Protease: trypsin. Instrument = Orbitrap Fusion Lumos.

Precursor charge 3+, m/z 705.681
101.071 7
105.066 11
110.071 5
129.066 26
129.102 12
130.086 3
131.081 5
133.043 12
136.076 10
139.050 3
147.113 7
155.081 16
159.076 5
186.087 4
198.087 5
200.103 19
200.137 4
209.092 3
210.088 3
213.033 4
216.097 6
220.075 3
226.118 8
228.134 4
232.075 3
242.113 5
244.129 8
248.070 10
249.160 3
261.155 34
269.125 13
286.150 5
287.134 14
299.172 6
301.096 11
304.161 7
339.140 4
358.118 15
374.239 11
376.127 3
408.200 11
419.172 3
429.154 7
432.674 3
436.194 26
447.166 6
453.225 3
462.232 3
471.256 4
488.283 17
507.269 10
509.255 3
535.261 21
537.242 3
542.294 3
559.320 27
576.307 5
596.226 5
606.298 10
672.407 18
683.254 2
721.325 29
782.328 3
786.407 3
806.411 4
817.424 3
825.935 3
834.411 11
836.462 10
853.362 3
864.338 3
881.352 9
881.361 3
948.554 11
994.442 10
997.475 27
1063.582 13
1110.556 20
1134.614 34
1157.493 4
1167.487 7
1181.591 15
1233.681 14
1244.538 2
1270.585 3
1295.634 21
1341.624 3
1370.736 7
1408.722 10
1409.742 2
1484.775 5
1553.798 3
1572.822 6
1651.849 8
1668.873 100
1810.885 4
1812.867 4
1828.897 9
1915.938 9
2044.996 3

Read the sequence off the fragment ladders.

The precursor, m/z 705.681 with charge state 3+, has neutral mass 2114.021 Da.

From a start of water plus a proton (19.018), the y ions read from the C-terminal end:
y1 147.113: +128.095 = K
y2 261.155: +114.042 = N
y3 374.239: +113.084 = L/I
y4 488.283: +114.044 = N
y5 559.320: +71.037 = A
y6 672.407: +113.087 = L/I
y8 948.554: +276.147 = a gap (could be L/I + Y, in either order)
y9 1063.582: +115.028 = D
y10 1134.614: +71.032 = A
y11 1233.681: +99.067 = V
y12 1370.736: +137.055 = H
y? 1484.775: +114.039 = perhaps N, or G + G
y? 1668.873: +184.098 = a gap (could be P + S, in either order)
y? 1828.897: +160.024 = C(+57.02)
y? 1915.938: +87.041 = S
From the final y ion to the whole peptide (MH+): 199.09 = a gap (could be A + Q, in either order)

b series from the N-terminal end, starting value H+ (1.007):
b? 129.066: +128.059 = a gap (could be Q, or A + G, in either order)
b? 200.103: +71.037 = A
b? 287.134: +87.031 = S
b? 447.166: +160.032 = C(+57.02)
b? 1167.487: +720.321 = an open gap

Combined: <128.059>ASC(cam)<184.098><114.039>HVAD<276.147>LANLNK. These steps give only the mass of each gap. Read L as L or I.

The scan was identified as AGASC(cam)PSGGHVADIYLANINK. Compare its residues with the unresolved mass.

128.059 = AG (calculated 128.059)
184.098 = PS (calculated 184.085)
114.039 = GG (calculated 114.043)
276.147 = IY (calculated 276.147)
The whole peptide comes to 2114.021 Da, against 2114.021 measured.

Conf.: 0.99
What each peak is: y(1) at 147.11, y(2) at 261.16, y(2)^2+ at 131.08, y(3) at 374.24, y(4) at 488.28, y(5) at 559.32, y(6) at 672.41, y(8) at 948.55, y(9) at 1063.58, y(10) at 1134.61, y(11) at 1233.68, y(12) at 1370.74, y(14) at 1484.78, y(15)^2+ at 786.41, y(16) at 1668.87, y(17) at 1828.90, y(18) at 1915.94, b(2) at 129.07, b(3) at 200.10, b(4) at 287.13, b(5) at 447.17, b(13) at 1167.49, y(1)-H2O at 129.10, y(1)-NH3 at 130.09, y(2)-NH3 at 244.13, y(4)-NH3 at 471.26, y(5)-NH3 at 542.29, y(13)-H2O at 1409.74, y(15)-H2O at 1553.80, y(16)-NH3 at 1651.85, y(16)-H2O^2+ at 825.94, y(17)-H2O at 1810.89, b(4)-H2O at 269.13, b(5)-H2O at 429.15, b(10)-H2O at 864.34, b(10)-H2O^2+ at 432.67, a(2) at 101.07, a(5) at 419.17, AS internal at 159.08, AN internal at 186.09, GAS-H2O internal at 198.09, NI-CO internal at 200.14, GAS internal at 216.10, SC(cam)-CO internal at 220.08, NI internal at 228.13, PSG internal at 242.11, SC(cam) internal at 248.07, LAN internal at 299.17, SGGH internal at 339.14, GASC(cam) internal at 376.13, PSGGH internal at 436.19, YLAN internal at 462.23, PSGGHV internal at 535.26, imm. H at 110.07, imm. C(cam) at 133.04, imm. Y at 136.08